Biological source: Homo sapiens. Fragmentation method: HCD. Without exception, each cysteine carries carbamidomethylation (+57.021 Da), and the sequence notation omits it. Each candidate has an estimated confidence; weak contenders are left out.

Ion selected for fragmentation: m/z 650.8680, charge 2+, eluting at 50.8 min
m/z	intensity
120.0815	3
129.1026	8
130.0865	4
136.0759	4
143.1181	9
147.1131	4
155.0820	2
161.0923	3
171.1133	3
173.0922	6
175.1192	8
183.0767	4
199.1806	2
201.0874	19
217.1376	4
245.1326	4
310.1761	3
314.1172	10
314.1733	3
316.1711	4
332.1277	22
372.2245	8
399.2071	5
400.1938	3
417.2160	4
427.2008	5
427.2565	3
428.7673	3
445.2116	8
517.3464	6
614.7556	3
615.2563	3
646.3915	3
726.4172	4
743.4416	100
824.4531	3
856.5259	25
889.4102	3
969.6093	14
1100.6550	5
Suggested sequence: EAMLLPETLKR [99%]
Calculated monoisotopic mass: 1299.7221 Da
Mass error: -0.5 ppm
Intensity explained: 79%
Cleavages seen: 7 of 10
Source protein: Alpha-1-antichymotrypsin (SERPINA3, P01011)
Measured neutral mass: 1299.721 Da
Interpreted peaks:
* 743.44 = y6
* 856.53 = y7
* 332.13 = b3
* 201.09 = b2
* 969.61 = y8
* 314.12 = b3-H2O
* 445.21 = b4
* 372.22 = y6++
* 175.12 = y1
* 517.35 = y4
* 173.09 = a2
* 427.20 = b4-H2O
* 1100.66 = y9
* 245.13 = ML internal
* 183.08 = b2-H2O
* 417.22 = a4
* 217.14 = ML-CO internal
* 726.42 = y6-NH3
* 316.17 = AML internal
* 428.77 = y7++
* 646.39 = y5